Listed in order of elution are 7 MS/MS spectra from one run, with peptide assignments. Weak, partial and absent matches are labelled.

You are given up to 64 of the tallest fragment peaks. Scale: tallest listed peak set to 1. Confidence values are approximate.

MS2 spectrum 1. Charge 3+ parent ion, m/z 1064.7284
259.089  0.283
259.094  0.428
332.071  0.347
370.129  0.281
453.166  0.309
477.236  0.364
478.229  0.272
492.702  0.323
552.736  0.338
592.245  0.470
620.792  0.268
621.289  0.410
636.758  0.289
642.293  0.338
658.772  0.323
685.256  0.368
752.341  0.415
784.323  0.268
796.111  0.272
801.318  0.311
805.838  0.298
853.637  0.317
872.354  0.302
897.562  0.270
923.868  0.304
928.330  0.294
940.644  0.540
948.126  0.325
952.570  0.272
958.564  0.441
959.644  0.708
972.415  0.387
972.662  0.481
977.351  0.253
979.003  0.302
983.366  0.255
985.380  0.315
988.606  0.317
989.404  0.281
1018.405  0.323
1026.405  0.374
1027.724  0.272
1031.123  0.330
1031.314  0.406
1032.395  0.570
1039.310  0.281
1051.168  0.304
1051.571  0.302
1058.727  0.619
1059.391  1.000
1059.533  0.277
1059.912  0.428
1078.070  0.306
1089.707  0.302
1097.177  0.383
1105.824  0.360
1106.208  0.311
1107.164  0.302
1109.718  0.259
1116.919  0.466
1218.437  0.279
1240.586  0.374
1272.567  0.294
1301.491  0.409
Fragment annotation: y5 at 477.24, y15++ at 801.32, y20++ at 1116.92, b2 at 259.09, b10 at 1218.44, y10-NH3 at 1032.40, y15-H3PO4++ at 752.34, y23-NH3++ at 1301.49, b3-H2O at 370.13, prec-H2O+++ at 1058.73
Ranked matches:
#1 EEEEGQEEEEEEDEGAKS[Phospho]DQAEEGGSEK | 0.55
Precursor neutral mass: 3191.163 Da

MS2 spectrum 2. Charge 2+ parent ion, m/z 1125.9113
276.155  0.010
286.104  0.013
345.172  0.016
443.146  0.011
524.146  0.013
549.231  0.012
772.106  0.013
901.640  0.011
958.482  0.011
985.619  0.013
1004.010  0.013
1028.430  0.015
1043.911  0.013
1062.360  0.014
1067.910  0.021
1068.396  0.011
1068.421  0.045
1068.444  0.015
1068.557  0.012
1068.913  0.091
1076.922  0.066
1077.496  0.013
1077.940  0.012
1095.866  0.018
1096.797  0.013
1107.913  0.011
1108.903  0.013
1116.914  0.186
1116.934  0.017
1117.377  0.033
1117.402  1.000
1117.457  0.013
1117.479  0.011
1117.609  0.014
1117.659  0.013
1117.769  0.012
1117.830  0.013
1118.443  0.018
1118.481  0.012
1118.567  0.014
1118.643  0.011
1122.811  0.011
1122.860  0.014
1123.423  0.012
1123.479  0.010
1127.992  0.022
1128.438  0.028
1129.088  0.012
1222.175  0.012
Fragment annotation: y2 at 276.16, y3 at 443.15, y3-H3PO4 at 345.17, b9-H3PO4 at 1118.48, prec-H3PO4++ at 1076.92, prec-H2O++ at 1116.91, prec-NH3++ at 1117.40
Ranked matches:
#1 QVT[Phospho]RDYDEEEQGYDS[Phospho]EK | 0.25
#2 QVTRDYDEEEQGY[Phospho]DS[Phospho]EK | 0.20
#3 QVTRDY[Phospho]DEEEQGYDS[Phospho]EK | 0.10
Precursor neutral mass: 2249.808 Da

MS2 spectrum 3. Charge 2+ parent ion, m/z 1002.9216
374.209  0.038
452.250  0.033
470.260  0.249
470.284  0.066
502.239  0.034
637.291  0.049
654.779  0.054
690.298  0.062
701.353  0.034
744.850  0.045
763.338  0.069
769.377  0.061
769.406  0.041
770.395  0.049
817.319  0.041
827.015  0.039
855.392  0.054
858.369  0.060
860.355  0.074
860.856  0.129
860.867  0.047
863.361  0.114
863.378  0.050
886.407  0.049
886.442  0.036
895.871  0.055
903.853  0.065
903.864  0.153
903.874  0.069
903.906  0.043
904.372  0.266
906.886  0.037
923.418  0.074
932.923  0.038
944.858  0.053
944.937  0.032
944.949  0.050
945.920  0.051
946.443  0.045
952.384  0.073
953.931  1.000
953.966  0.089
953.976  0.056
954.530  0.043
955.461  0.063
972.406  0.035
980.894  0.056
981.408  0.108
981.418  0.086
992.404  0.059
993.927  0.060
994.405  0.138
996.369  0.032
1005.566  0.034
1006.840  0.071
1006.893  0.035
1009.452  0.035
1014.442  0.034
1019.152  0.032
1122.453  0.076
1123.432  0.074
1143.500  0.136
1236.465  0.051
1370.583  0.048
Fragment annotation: y4 at 470.26, y7 at 863.36, y8 at 992.40, y10 at 1236.47, y14++ at 860.36, y15++ at 903.87, y16++ at 952.38, b7 at 769.38, y4-H2O at 452.25, prec-H3PO4++ at 953.93, prec-H2O++ at 993.93, prec-NH3++ at 994.41, y14++ isotope at 860.86
Ranked matches:
#1 TPSPKEEDEEPES[Phospho]PPEK | 0.90
Chemical formula: C81H126N19O38P
Calculated mass: 2003.8249 Da
Precursor neutral mass: 2003.829 Da
Residues whose order the peaks leave open: P4-E7, D8-E9, P11-S13, P14-K17

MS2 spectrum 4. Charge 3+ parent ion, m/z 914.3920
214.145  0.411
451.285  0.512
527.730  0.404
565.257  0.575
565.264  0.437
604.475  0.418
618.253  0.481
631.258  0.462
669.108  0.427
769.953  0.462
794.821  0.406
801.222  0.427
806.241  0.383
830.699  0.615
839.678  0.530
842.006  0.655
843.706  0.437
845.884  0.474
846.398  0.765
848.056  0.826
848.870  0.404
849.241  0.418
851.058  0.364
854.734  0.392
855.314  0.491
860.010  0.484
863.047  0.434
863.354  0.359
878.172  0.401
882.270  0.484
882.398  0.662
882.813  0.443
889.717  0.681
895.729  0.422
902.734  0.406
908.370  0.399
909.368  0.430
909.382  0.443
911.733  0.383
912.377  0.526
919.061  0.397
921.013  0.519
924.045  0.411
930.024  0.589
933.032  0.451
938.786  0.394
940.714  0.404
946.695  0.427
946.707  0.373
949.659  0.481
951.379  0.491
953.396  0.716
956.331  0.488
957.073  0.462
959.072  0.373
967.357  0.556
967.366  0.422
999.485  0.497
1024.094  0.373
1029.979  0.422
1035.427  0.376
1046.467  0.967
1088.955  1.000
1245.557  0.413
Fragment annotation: y9++ at 527.73, y18++ at 1088.96, b6 at 565.26, prec-H2O+++ at 908.37
Ranked matches:
#1 GPPPTDPY[Phospho]GRPPPYDRGDY[Phospho]GPPGR | 0.30
#2 GPPPTDPYGRPPPY[Phospho]DRGDY[Phospho]GPPGR | 0.25
Precursor neutral mass: 2740.154 Da

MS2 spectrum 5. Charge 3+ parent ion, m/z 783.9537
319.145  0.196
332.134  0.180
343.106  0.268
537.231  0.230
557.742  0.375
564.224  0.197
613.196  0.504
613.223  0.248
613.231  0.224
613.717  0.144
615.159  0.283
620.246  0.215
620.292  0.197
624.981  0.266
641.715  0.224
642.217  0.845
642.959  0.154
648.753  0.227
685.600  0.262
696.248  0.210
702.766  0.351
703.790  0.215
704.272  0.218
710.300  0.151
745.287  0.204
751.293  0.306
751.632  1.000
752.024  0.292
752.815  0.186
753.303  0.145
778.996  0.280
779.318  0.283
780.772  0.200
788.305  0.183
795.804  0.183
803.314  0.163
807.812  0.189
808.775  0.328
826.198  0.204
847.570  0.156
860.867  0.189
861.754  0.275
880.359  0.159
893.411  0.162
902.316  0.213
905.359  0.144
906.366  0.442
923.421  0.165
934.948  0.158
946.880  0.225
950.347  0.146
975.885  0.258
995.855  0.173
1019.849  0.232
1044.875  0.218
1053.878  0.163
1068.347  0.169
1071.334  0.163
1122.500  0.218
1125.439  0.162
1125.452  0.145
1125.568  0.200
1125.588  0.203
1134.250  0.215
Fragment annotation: y11 at 1071.33, y13++ at 613.20, y14++ at 641.72, y17++ at 808.78, y21++ at 995.86, b6 at 620.25, b10 at 905.36, b12 at 1125.44, y13-H3PO4++ at 564.22, y18-H3PO4++ at 788.31, y21-H3PO4++ at 946.88, b4-NH3 at 343.11, prec-H3PO4+++ at 751.29
Ranked matches:
#1 NMGGPYGGGNYGPGGSGGS[Phospho]GGY[Phospho]GGR | 0.55
#2 NMGGPYGGGNYGPGGS[Phospho]GGS[Phospho]GGYGGR | 0.30
#3 NMGGPYGGGNYGPGGS[Phospho]GGSGGY[Phospho]GGR | 0.05
Precursor neutral mass: 2348.839 Da

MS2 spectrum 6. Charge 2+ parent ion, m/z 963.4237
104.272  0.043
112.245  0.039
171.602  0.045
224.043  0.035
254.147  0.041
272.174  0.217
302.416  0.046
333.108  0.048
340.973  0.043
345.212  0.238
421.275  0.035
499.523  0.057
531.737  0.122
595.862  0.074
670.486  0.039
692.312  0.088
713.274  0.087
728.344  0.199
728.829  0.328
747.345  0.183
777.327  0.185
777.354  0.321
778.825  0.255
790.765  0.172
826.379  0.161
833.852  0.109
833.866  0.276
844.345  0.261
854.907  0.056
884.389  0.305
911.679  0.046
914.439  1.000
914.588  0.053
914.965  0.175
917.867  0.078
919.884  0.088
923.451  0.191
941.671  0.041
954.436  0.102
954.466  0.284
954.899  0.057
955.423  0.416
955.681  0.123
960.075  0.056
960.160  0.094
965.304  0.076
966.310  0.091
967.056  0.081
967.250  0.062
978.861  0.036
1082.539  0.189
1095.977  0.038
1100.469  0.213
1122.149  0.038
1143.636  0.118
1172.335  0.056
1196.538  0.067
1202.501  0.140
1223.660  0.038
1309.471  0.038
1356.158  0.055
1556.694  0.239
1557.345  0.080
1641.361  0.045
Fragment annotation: y2 at 272.17, y8 at 1100.47, y11++ at 777.33, y12++ at 833.87, y13++ at 884.39, b7 at 826.38, b8 at 954.47, b9 at 1082.54, y9-NH3 at 1196.54, y11-H3PO4++ at 728.34, b13-H3PO4 at 1556.69, prec-H3PO4++ at 914.44, prec-H2O++ at 954.44, prec-NH3++ at 954.90
Ranked matches:
#1 SATLPY[Phospho]IKQEEFS[Phospho]PR | 0.80
Precursor neutral mass: 1924.833 Da

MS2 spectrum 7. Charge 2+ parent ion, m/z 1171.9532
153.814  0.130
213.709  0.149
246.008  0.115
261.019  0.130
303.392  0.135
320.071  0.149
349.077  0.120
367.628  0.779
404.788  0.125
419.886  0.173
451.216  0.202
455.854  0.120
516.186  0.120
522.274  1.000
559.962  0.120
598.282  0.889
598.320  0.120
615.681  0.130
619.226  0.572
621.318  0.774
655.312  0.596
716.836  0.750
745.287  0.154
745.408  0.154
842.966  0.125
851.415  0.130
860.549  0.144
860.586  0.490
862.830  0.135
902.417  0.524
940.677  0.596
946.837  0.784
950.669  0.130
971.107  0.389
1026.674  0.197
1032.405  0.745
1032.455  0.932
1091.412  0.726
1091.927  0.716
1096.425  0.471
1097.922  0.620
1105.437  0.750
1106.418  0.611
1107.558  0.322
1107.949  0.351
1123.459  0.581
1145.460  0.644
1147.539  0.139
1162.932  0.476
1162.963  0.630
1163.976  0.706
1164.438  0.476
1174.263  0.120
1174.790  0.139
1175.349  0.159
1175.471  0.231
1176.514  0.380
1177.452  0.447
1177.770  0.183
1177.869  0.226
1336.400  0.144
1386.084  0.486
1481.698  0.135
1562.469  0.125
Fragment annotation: y4 at 451.22, y5 at 598.28, y6 at 655.31, y10 at 1145.46, b8 at 902.42, b16++ at 946.84, b19++ at 1105.44, b19-H2O++ at 1096.43, prec-H2O++ at 1162.93
Ranked matches:
#1 VEAKEESEES[Phospho]DEDMGFGLFD | 0.85
Chemical formula: C95H140N21O44PS
Calculated mass: 2341.8821 Da
Precursor neutral mass: 2341.892 Da
Residues whose order the peaks leave open: V1-E8, E9-S10, D11-M14, G17-F19

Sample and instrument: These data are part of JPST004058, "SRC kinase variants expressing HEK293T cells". The origin of the sample is Homo sapiens. Recorded for this sample: strain: HEK293T; material: cell lysate; extract: TiO2 phosphopeptide enrichment. Proteolysis: trypsin.